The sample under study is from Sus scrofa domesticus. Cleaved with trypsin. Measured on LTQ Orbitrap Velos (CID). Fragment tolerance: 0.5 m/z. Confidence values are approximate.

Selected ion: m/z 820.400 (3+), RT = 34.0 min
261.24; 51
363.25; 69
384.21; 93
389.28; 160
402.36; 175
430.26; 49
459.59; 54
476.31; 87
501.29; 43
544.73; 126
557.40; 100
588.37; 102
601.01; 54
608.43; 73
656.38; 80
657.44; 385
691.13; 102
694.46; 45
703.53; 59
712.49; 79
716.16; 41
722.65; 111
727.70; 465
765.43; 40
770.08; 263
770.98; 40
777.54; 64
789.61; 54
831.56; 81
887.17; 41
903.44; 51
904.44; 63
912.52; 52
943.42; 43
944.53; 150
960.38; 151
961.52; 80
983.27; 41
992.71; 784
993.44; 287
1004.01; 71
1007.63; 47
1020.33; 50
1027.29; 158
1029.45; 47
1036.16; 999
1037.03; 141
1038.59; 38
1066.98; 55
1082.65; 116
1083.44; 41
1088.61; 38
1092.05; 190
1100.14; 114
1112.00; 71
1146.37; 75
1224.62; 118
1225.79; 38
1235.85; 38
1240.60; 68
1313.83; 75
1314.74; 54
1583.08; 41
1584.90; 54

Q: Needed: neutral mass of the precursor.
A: 2458.178 Da, i.e. (m/z − 1.00728) × 3.

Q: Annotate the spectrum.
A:
| m/z | ion |
|---|---|
| 261.24 | b2 |
| 384.21 | y4-H2O |
| 389.28 | b3 |
| 402.36 | y4 |
| 476.31 | b4 |
| 501.29 | y5 |
| 544.73 | y11 2+ |
| 588.37 | y6 |
| 657.44 | y13 2+ |
| 691.13 | y20 3+ |
| 703.53 | y7 |
| 712.49 | y14-H2O 2+ |
| 727.70 | y21-H2O 3+ |
| 770.08 | y15 2+ |
| 831.56 | y8 |
| 887.17 | y17 2+ |
| 903.44 | b8-H2O |
| 904.44 | b8-NH3 |
| 960.38 | y9 |
| 961.52 | y9 13C |
| 992.71 | y19 2+ |
| 1027.29 | y20-H2O 2+ |
| 1029.45 | b19 2+ |
| 1036.16 | y20 2+ |
| 1088.61 | y11 |
| 1100.14 | y21 2+ |
| 1313.83 | y13 |
| 1314.74 | y13 13C |

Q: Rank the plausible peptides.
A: FLQSPNM(ox)SPQPQGAEKDSVPGTK
Confidence in the match: near certain, 99%

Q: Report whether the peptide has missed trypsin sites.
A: The peptide has 1, after K16.

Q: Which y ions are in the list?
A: y4, y5, y6, y7, y8, y9, y11, y13, y15, y17, y19, y20 and y21.